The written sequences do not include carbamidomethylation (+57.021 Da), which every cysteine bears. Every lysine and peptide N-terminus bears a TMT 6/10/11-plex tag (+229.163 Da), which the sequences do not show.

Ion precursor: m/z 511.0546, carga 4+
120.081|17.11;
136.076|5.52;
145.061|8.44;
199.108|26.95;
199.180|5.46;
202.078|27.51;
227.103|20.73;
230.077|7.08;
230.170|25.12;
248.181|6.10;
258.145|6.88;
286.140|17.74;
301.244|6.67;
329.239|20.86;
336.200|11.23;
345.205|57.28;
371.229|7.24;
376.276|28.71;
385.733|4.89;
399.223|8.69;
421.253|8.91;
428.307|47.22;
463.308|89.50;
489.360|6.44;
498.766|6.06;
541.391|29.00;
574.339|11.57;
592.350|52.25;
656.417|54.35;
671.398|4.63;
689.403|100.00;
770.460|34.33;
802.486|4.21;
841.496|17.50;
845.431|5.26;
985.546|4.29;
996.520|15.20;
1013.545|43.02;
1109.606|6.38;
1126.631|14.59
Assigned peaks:
y4 689.403
y2 463.308
y4++ 345.205
b4 656.417
y3 592.350
b2 428.307
b8 1013.545
b5 770.460
b3 541.391
y1 376.276
internal PE-CO 199.108
tag ion 230.170
b1 329.239
internal PE 227.103
internal N[+0.9840]GL 286.140
b6 841.496
b8-NH3 996.520
b9 1126.631
y3-H2O 574.339
y4-H2O++ 336.200
internal N[+0.9840]GLL 399.223
internal DN 230.077
a1 301.244
b9-NH3 1109.606
y4-H2O 671.398
a8 985.546
y5 802.486
Peptide: VVLDNAN[+0.9840]GLLIPESK, probability 90%
Modifications: deamidation on N7
Chemical formula: C86[13C]8H159N19[15N]2O28
Mass error: +1.0 ppm
Bonds covered: 13 of 14
Source protein: Efflux RND transporter periplasmic adaptor subunit (EU348_02270, A0A411DI33)
Location: 267-281
Order taken from the database: N7-G8

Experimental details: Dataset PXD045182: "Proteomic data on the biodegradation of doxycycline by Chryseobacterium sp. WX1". This one is from Chryseobacterium sp. P567. Sample details: strain: WX1; material: cells; time: 24 h; medium: doxycycline degradation medium. Digested with trypsin. MS instrument: Orbitrap Exploris 480 | fragmentation: HCD.